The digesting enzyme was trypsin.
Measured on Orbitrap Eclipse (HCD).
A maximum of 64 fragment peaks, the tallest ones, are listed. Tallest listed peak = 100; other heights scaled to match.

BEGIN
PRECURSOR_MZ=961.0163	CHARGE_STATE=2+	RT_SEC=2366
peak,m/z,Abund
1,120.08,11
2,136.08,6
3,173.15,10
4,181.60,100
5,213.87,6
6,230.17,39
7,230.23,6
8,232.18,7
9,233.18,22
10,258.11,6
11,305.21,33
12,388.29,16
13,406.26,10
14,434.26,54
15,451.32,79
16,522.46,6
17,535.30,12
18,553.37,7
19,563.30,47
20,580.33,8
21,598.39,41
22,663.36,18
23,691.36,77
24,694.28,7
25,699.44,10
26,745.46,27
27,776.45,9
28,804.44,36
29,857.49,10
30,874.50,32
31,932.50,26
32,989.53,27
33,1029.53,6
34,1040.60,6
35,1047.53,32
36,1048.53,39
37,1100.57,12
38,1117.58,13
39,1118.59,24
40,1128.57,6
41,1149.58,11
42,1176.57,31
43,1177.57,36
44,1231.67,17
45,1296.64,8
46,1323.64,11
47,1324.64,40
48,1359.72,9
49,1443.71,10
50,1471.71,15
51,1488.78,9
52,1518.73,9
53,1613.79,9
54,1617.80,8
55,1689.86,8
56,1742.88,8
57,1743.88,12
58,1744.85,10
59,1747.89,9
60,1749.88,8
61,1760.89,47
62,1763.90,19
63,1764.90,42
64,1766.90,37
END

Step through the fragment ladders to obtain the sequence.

Taking the precursor at m/z 961.0163 with its charge of 2+, we get a neutral mass of 1920.018 Da.

Start at 19.018 (water plus a proton) and follow the y series from the C-terminus:
y1 451.32: +432.30 = K(+304.21)
y2 598.39: +147.07 = F
y3 745.46: +147.07 = F
y4 874.50: +129.04 = E
y5 989.53: +115.03 = D
y6 1117.58: +128.05 = Q
What remains between the final y ion and the whole peptide (MH+)? 803.45 = residues left unassigned

b series, read from the N-terminus, starting from a proton (1.007):
b1 434.26: +433.25 = E with the terminal +304.21
b2 563.30: +129.04 = E
b3 691.36: +128.06 = Q
b4 804.44: +113.08 = L/I
b5 932.50: +128.06 = Q
b6 1047.53: +115.03 = D
b7 1176.57: +129.04 = E
b8 1323.64: +147.07 = F
What is left from the last b ion to MH+ less water: 579.37 = a gap that could be F + K(+304.21)

We match the spectrum to [TMTpro]-EEQIQDEFFK[TMTpro], calculated mass 1920.013 Da. The ladders do not distinguish L from I.

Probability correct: 99%
Peak annotations: 120.08 -> immonium F; 258.11 -> int(EQ); 305.21 -> cleaved tag; 406.26 -> a_1; 434.26 -> b_1; 451.32 -> y_1; 535.30 -> a_2; 563.30 -> b_2; 598.39 -> y_2; 663.36 -> a_3; 691.36 -> b_3; 745.46 -> y_3; 776.45 -> a_4; 804.44 -> b_4; 874.50 -> y_4; 932.50 -> b_5; 989.53 -> y_5; 1047.53 -> b_6; 1048.53 -> b_6 isotope; 1100.57 -> y_6-NH3; 1117.58 -> y_6; 1176.57 -> b_7; 1177.57 -> b_7 isotope; 1323.64 -> b_8